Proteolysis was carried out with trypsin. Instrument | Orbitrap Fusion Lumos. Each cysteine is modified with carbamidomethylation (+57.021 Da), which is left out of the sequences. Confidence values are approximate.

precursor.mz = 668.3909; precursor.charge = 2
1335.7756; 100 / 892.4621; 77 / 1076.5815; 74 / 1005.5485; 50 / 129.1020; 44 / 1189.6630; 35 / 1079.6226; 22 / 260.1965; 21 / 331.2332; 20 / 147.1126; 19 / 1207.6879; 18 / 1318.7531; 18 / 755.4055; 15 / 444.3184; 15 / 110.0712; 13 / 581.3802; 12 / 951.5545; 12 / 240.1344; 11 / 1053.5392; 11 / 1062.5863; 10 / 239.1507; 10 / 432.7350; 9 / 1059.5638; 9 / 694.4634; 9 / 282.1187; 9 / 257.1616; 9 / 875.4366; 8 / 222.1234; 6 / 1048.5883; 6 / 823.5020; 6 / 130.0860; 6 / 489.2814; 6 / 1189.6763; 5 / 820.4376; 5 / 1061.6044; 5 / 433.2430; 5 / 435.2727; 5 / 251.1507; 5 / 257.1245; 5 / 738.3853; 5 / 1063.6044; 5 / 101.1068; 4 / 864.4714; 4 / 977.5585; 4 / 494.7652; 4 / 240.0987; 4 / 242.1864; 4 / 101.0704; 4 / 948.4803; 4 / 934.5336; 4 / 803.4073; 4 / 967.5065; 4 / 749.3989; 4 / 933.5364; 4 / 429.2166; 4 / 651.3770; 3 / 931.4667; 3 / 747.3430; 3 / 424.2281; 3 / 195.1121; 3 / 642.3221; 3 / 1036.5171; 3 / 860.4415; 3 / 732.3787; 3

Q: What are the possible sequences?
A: KQQQELHLALK - very strong

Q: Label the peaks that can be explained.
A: 1335.7756 -> precursor, 892.4621 -> b7, 1076.5815 -> b9, 1005.5485 -> b8, 129.1020 -> y1-H2O, 1189.6630 -> b10, 1079.6226 -> y9, 260.1965 -> y2, 331.2332 -> y3, 147.1126 -> y1, 1207.6879 -> y10, 755.4055 -> b6, 444.3184 -> y4, 110.0712 -> immonium H, 581.3802 -> y5, 951.5545 -> y8, 240.1344 -> b2-NH3, 1062.5863 -> y9-NH3, 239.1507 -> b2-H2O, 1059.5638 -> b9-NH3, 694.4634 -> y6, 257.1616 -> b2, 875.4366 -> b7-NH3, 1048.5883 -> a9, 823.5020 -> y7, 130.0860 -> y1-NH3, 1061.6044 -> y9-H2O, 435.2727 -> LHLA internal, 251.1507 -> LH internal, 257.1245 -> QQ internal, 738.3853 -> b6-NH3, 101.1068 -> a1, 864.4714 -> a7, 977.5585 -> a8, 494.7652 -> b8-NH3++, 242.1864 -> y2-H2O, 101.0704 -> immonium Q, 934.5336 -> y8-NH3, 642.3221 -> b5

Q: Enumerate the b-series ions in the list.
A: b2, b5, b6, b7, b8, b9 and b10.